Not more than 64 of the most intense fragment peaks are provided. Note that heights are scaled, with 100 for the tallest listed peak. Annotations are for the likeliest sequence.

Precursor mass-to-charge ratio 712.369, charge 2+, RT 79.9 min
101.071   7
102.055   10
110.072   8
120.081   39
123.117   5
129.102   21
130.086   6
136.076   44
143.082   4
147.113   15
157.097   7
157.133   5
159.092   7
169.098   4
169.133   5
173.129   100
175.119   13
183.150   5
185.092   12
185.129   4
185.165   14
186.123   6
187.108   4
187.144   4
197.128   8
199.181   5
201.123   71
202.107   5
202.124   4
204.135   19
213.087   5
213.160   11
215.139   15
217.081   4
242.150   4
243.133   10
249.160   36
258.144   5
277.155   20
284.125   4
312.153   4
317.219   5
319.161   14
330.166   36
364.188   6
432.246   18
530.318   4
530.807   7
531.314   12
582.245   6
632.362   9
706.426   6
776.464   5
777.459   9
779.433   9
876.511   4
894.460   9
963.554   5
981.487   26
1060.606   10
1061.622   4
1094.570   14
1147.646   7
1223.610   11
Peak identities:
173.129	a2
201.123	b2
120.081	imm. F
330.166	b3
981.487	y9
129.102	y1-18
204.135	y2
432.246	y4
147.113	y1
215.139	int(LE-28)
319.161	y3
1094.570	y10
185.165	int(VL-28)
531.314	y5
213.160	int(VL)
1223.610	y11
102.055	imm. E
243.133	int(LE)
632.362	y6
894.460	y8
779.433	y7
130.086	y1-17
186.123	y2-18
202.124	b2+i
187.108	y2-17
312.153	b3-18
Proposed sequence: SLELSDFTVLDGK, probability 99%
Modified residues: none
Formula: C63H102N14O23
Theoretical neutral mass: 1422.7242 Da
Explained intensity: 62%
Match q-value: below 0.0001
Species: Ectocarpus siliculosus

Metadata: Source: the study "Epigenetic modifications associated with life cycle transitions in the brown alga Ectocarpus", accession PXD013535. The sample analysed here came from Ectocarpus siliculosus. The peptides result from digestion with trypsin. Instrument and fragmentation method: Q Exactive HF-X, HCD.